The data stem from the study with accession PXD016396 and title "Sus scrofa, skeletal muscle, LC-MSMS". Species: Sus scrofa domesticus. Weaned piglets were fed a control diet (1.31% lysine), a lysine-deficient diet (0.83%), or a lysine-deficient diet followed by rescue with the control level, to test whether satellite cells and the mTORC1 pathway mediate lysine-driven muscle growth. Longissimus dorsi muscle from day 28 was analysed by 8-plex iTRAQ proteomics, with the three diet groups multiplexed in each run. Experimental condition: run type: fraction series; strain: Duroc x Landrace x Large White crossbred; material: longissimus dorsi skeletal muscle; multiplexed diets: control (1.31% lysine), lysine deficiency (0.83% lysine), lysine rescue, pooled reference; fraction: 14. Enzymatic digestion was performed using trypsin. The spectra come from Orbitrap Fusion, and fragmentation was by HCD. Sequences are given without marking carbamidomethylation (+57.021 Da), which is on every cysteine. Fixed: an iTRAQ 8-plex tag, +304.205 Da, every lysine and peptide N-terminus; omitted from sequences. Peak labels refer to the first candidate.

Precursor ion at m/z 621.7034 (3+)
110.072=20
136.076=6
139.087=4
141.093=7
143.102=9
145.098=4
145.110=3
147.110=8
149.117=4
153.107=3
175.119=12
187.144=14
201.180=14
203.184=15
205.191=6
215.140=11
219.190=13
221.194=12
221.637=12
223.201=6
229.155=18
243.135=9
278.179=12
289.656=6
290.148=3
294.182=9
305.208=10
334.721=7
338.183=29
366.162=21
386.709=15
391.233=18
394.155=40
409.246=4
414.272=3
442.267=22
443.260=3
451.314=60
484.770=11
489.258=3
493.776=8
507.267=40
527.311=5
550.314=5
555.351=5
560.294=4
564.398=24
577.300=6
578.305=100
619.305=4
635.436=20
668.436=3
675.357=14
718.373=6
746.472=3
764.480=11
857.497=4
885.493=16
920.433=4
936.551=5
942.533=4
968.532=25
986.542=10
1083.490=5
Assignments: y1 +K 451.314, y2 +I 564.398, y3 +A 635.436, y4 +E 764.480, b2 +SD 507.267, b3 +A 578.305, b4 +P 675.357, b6 +PL 885.493, b7 +T 986.542, y4-H2O 746.472, b2-H2O 489.258, b3-H2O 560.294, b7-H2O 968.532, a3 550.314, a6 857.497
Peptide call: SDAPPLTLEAIK
Estimated probability: 0.99
PTMs: only the fixed ones
Mass error: -4.9 ppm
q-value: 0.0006
Precursor neutral mass: 1862.088 Da
Peptide ends: one end was not made by the enzyme
Order taken from the database: S1-D2, P5-L6